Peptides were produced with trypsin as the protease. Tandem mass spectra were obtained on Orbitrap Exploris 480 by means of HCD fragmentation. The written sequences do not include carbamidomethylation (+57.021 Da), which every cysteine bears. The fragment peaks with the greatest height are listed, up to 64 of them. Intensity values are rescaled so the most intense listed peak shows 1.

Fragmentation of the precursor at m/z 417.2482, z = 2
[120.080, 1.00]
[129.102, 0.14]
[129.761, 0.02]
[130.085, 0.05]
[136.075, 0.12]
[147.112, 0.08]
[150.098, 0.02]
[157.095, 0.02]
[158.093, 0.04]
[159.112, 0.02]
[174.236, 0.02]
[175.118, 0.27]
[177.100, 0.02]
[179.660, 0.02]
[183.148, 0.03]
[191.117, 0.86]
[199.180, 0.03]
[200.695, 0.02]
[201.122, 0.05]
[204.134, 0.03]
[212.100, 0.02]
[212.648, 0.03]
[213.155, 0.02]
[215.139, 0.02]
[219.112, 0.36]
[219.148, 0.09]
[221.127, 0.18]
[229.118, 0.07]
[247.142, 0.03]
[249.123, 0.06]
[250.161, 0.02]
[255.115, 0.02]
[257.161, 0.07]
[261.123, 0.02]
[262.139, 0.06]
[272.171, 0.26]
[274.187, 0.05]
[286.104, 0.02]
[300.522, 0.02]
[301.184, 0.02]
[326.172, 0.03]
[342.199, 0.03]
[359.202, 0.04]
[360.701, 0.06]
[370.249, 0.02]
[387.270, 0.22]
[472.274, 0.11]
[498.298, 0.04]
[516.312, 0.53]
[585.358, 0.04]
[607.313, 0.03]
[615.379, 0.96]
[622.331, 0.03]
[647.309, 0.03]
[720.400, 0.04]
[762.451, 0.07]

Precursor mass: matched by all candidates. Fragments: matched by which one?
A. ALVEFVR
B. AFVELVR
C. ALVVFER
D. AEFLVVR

B, namely AFVELVR.

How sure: very high, 99%
Matched peaks:
175.118,y1
274.187,y2
387.270,y3
516.312,y4
615.379,y5
762.451,y6
219.112,b2
158.093,y1-NH3
257.161,y2-NH3
498.298,y4-H2O
191.117,a2
201.122,int(VE-CO)
219.148,int(FV-CO)
229.118,int(VE)
247.142,int(FV)
342.199,int(VEL)
120.080,imm. F